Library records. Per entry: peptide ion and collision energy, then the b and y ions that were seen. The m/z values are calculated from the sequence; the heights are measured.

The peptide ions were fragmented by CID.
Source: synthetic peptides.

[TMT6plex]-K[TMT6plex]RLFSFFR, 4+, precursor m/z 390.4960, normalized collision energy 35
m/z=175.119, height=9, ion=y1
m/z=235.132, height=16, ion=y3++
m/z=248.515, height=10, ion=b2+++
m/z=278.648, height=1, ion=y4++
m/z=286.209, height=3, ion=b3+++
m/z=294.218, height=4, ion=b1++
m/z=322.187, height=20, ion=y2
m/z=335.232, height=4, ion=b4+++
m/z=352.182, height=4, ion=y5++
m/z=364.243, height=15, ion=b5+++
m/z=372.268, height=10, ion=b2++
m/z=413.266, height=15, ion=b6+++
m/z=428.810, height=2, ion=b3++
m/z=462.288, height=22, ion=b7+++
m/z=469.256, height=100, ion=y3
m/z=486.774, height=8, ion=y7++
m/z=502.344, height=3, ion=b4++
m/z=545.860, height=5, ion=b5++
m/z=556.288, height=21, ion=y4
m/z=619.395, height=17, ion=b6++
m/z=692.929, height=1, ion=b7++
m/z=703.356, height=4, ion=y5
m/z=816.440, height=2, ion=y6

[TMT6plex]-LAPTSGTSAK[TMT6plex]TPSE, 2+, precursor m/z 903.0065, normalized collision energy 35
m/z=332.145, height=2, ion=y3
m/z=343.254, height=36, ion=b1
m/z=414.291, height=56, ion=b2
m/z=433.193, height=3, ion=y4
m/z=511.344, height=2, ion=b3
m/z=612.392, height=6, ion=b4
m/z=647.838, height=1, ion=y11++
m/z=686.914, height=70, ion=b10++
m/z=696.364, height=5, ion=y12++
m/z=699.424, height=12, ion=b5
m/z=731.883, height=6, ion=y13++
m/z=737.438, height=100, ion=b11++
m/z=756.445, height=13, ion=b6
m/z=785.964, height=2, ion=b12++
m/z=790.451, height=14, ion=y5
m/z=829.480, height=28, ion=b13++
m/z=857.493, height=9, ion=b7
m/z=861.488, height=9, ion=y6
m/z=944.525, height=7, ion=b8
m/z=948.520, height=12, ion=y7
m/z=1015.562, height=8, ion=b9
m/z=1049.568, height=6, ion=y8
m/z=1106.589, height=14, ion=y9
m/z=1193.621, height=11, ion=y10
m/z=1294.669, height=5, ion=y11
m/z=1372.820, height=5, ion=b10
m/z=1391.722, height=81, ion=y12
m/z=1462.759, height=25, ion=y13
m/z=1473.868, height=4, ion=b11

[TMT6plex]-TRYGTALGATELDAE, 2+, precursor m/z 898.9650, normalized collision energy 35
m/z=525.301, height=2, ion=b8++
m/z=560.819, height=2, ion=b9++
m/z=611.343, height=2, ion=b10++
m/z=675.864, height=19, ion=b11++
m/z=732.406, height=6, ion=b12++
m/z=789.920, height=100, ion=b13++
m/z=808.451, height=1, ion=b5
m/z=825.438, height=18, ion=b14++
m/z=879.489, height=2, ion=b6
m/z=992.573, height=5, ion=b7
m/z=1049.594, height=1, ion=b8
m/z=1120.631, height=3, ion=b9
m/z=1221.679, height=1, ion=b10
m/z=1350.721, height=1, ion=b11

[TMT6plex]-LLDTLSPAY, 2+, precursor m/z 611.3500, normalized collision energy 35
m/z=182.081, height=1, ion=y1
m/z=253.118, height=2, ion=y2
m/z=350.171, height=69, ion=y3
m/z=437.203, height=18, ion=y4
m/z=456.338, height=2, ion=b2
m/z=571.365, height=1, ion=b3
m/z=672.413, height=1, ion=b4
m/z=785.497, height=20, ion=b5
m/z=872.529, height=100, ion=b6
m/z=1040.619, height=7, ion=b8

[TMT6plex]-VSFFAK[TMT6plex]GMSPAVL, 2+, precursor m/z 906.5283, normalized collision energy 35
m/z=329.239, height=4, ion=b1
m/z=399.260, height=2, ion=y4
m/z=416.271, height=3, ion=b2
m/z=486.292, height=2, ion=y5
m/z=563.339, height=12, ion=b3
m/z=569.855, height=10, ion=b6++
m/z=598.366, height=8, ion=b7++
m/z=663.886, height=23, ion=b8++
m/z=698.897, height=7, ion=y11++
m/z=707.402, height=51, ion=b9++
m/z=710.407, height=6, ion=b4
m/z=742.413, height=3, ion=y12++
m/z=755.928, height=3, ion=b10++
m/z=781.445, height=4, ion=b5
m/z=791.447, height=81, ion=b11++
m/z=840.981, height=100, ion=b12++
m/z=1031.612, height=4, ion=y8
m/z=1102.649, height=4, ion=y9
m/z=1138.703, height=5, ion=b6
m/z=1195.724, height=2, ion=b7
m/z=1249.718, height=3, ion=y10
m/z=1326.764, height=5, ion=b8
m/z=1396.786, height=3, ion=y11
m/z=1413.797, height=7, ion=b9
m/z=1483.818, height=5, ion=y12

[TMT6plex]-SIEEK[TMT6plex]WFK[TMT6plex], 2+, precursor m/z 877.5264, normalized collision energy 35
m/z=317.202, height=23, ion=b1
m/z=376.276, height=91, ion=y1
m/z=430.286, height=24, ion=b2
m/z=523.344, height=82, ion=y2
m/z=533.844, height=70, ion=y4++
m/z=559.329, height=68, ion=b3
m/z=598.366, height=70, ion=y5++
m/z=616.358, height=41, ion=b6++
m/z=662.887, height=70, ion=y6++
m/z=688.371, height=70, ion=b4
m/z=689.892, height=63, ion=b7++
m/z=709.423, height=87, ion=y3
m/z=719.429, height=43, ion=y7++
m/z=1045.629, height=78, ion=b5
m/z=1066.681, height=100, ion=y4
m/z=1195.724, height=79, ion=y5
m/z=1231.709, height=58, ion=b6
m/z=1324.767, height=63, ion=y6
m/z=1378.777, height=88, ion=b7
m/z=1437.851, height=29, ion=y7

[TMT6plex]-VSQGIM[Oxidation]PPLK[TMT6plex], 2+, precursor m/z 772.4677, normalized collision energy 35
m/z=329.239, height=9, ion=b1
m/z=376.276, height=9, ion=y1
m/z=544.329, height=9, ion=b3
m/z=601.351, height=9, ion=b4
m/z=683.465, height=100, ion=y4
m/z=714.435, height=36, ion=b5
m/z=830.501, height=18, ion=y5
m/z=861.470, height=45, ion=b6
m/z=1000.606, height=18, ion=y7
m/z=1168.660, height=9, ion=b9
m/z=1215.697, height=18, ion=y9

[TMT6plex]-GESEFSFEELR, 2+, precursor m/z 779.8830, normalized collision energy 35
m/z=287.192, height=5, ion=b1
m/z=288.203, height=56, ion=y2
m/z=416.234, height=24, ion=b2
m/z=417.246, height=21, ion=y3
m/z=503.266, height=12, ion=b3
m/z=528.753, height=2, ion=y8++
m/z=546.288, height=4, ion=y4
m/z=632.309, height=65, ion=b4
m/z=693.357, height=8, ion=y5
m/z=866.409, height=33, ion=b6
m/z=927.457, height=42, ion=y7
m/z=1013.478, height=20, ion=b7
m/z=1056.500, height=9, ion=y8
m/z=1142.520, height=54, ion=b8
m/z=1143.532, height=56, ion=y9
m/z=1271.563, height=100, ion=b9
m/z=1272.574, height=46, ion=y10
m/z=1384.647, height=21, ion=b10

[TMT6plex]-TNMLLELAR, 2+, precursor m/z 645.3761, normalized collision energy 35
m/z=246.156, height=2, ion=y2
m/z=331.218, height=9, ion=b1
m/z=359.240, height=53, ion=y3
m/z=445.261, height=10, ion=b2
m/z=488.283, height=8, ion=y4
m/z=576.301, height=21, ion=b3
m/z=601.367, height=13, ion=y5
m/z=689.385, height=40, ion=b4
m/z=714.451, height=13, ion=y6
m/z=802.469, height=35, ion=b5
m/z=845.491, height=10, ion=y7
m/z=931.512, height=100, ion=b6
m/z=959.534, height=22, ion=y8
m/z=1044.596, height=24, ion=b7
m/z=1115.633, height=33, ion=b8

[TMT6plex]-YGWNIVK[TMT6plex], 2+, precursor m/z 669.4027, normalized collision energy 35
m/z=376.276, height=100, ion=y1
m/z=393.234, height=39, ion=b1
m/z=450.255, height=33, ion=b2
m/z=473.290, height=10, ion=y6++
m/z=475.344, height=89, ion=y2
m/z=588.428, height=40, ion=y3
m/z=636.334, height=55, ion=b3
m/z=702.471, height=58, ion=y4
m/z=750.377, height=66, ion=b4
m/z=863.461, height=87, ion=b5
m/z=888.550, height=26, ion=y5
m/z=945.572, height=88, ion=y6
m/z=962.530, height=71, ion=b6

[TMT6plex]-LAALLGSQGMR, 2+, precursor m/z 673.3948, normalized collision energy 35
m/z=289.639, height=2, ion=y5++
m/z=306.159, height=1, ion=y2
m/z=343.254, height=44, ion=b1
m/z=363.181, height=2, ion=y3
m/z=414.291, height=42, ion=b2
m/z=431.234, height=1, ion=y8++
m/z=485.328, height=58, ion=b3
m/z=491.239, height=5, ion=y4
m/z=502.271, height=1, ion=y10++
m/z=578.271, height=11, ion=y5
m/z=598.413, height=73, ion=b4
m/z=635.293, height=56, ion=y6
m/z=711.497, height=56, ion=b5
m/z=748.377, height=47, ion=y7
m/z=768.518, height=20, ion=b6
m/z=855.550, height=11, ion=b7
m/z=861.461, height=38, ion=y8
m/z=932.498, height=49, ion=y9
m/z=983.609, height=9, ion=b8
m/z=1003.535, height=100, ion=y10
m/z=1040.630, height=16, ion=b9
m/z=1171.671, height=14, ion=b10

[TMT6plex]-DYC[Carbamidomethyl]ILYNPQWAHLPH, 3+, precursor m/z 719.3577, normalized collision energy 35
m/z=253.130, height=18, ion=y2
m/z=345.197, height=7, ion=b1
m/z=366.214, height=8, ion=y3
m/z=380.698, height=3, ion=y6++
m/z=444.727, height=1, ion=y7++
m/z=493.254, height=73, ion=y8++
m/z=503.272, height=12, ion=y4
m/z=508.260, height=14, ion=b2
m/z=550.275, height=21, ion=y9++
m/z=574.310, height=18, ion=y5
m/z=631.807, height=12, ion=y10++
m/z=668.291, height=31, ion=b3
m/z=688.349, height=12, ion=y11++
m/z=744.891, height=1, ion=y12++
m/z=760.389, height=31, ion=y6
m/z=781.375, height=80, ion=b4
m/z=824.906, height=1, ion=y13++
m/z=888.448, height=14, ion=y7
m/z=894.459, height=100, ion=b5
m/z=895.930, height=65, ion=b12++
m/z=906.438, height=4, ion=y14++
m/z=952.472, height=57, ion=b13++
m/z=985.500, height=79, ion=y8
m/z=1000.998, height=23, ion=b14++
m/z=1057.523, height=35, ion=b6
m/z=1099.543, height=22, ion=y9
m/z=1171.566, height=55, ion=b7
m/z=1262.607, height=9, ion=y10
m/z=1375.691, height=2, ion=y11
m/z=1396.677, height=4, ion=b9
m/z=1653.793, height=2, ion=b11

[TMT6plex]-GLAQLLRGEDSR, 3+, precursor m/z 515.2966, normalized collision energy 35
m/z=175.119, height=1, ion=y1
m/z=262.151, height=42, ion=y2
m/z=491.324, height=2, ion=b7++
m/z=563.242, height=1, ion=y5
m/z=584.356, height=2, ion=b9++
m/z=599.371, height=1, ion=b4
m/z=641.869, height=100, ion=b10++
m/z=685.385, height=2, ion=b11++

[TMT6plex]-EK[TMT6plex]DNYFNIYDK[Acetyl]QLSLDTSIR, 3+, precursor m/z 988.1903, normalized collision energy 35
m/z=359.213, height=2, ion=b1
m/z=375.235, height=3, ion=y3
m/z=416.252, height=30, ion=b3++
m/z=473.274, height=9, ion=b4++
m/z=476.283, height=22, ion=y4
m/z=554.806, height=7, ion=b5++
m/z=591.310, height=12, ion=y5
m/z=628.340, height=18, ion=b6++
m/z=659.354, height=3, ion=y11++
m/z=685.361, height=100, ion=b7++
m/z=704.394, height=12, ion=y6
m/z=716.471, height=3, ion=b2
m/z=740.886, height=4, ion=y12++
m/z=741.903, height=67, ion=b8++
m/z=791.426, height=47, ion=y7
m/z=797.428, height=1, ion=y13++
m/z=823.435, height=30, ion=b9++
m/z=831.498, height=15, ion=b3
m/z=854.449, height=2, ion=y14++
m/z=880.948, height=87, ion=b10++
m/z=904.510, height=35, ion=y8
m/z=927.983, height=2, ion=y15++
m/z=945.541, height=8, ion=b4
m/z=966.001, height=27, ion=b11++
m/z=1009.515, height=2, ion=y16++
m/z=1030.031, height=57, ion=b12++
m/z=1032.568, height=19, ion=y9
m/z=1066.537, height=1, ion=y17++
m/z=1086.573, height=38, ion=b13++
m/z=1108.604, height=6, ion=b5
m/z=1124.050, height=3, ion=y18++
m/z=1130.089, height=7, ion=b14++
m/z=1186.631, height=6, ion=b15++
m/z=1202.674, height=34, ion=y10
m/z=1244.144, height=32, ion=b16++
m/z=1255.672, height=8, ion=b6
m/z=1294.668, height=9, ion=b17++
m/z=1302.679, height=6, ion=y19++
m/z=1317.701, height=23, ion=y11
m/z=1338.184, height=1, ion=b18++
m/z=1369.715, height=7, ion=b7
m/z=1394.726, height=10, ion=b19++
m/z=1480.764, height=22, ion=y12
m/z=1482.799, height=16, ion=b8
m/z=1593.848, height=4, ion=y13
m/z=1645.863, height=3, ion=b9
m/z=1707.891, height=3, ion=y14
m/z=1760.890, height=4, ion=b10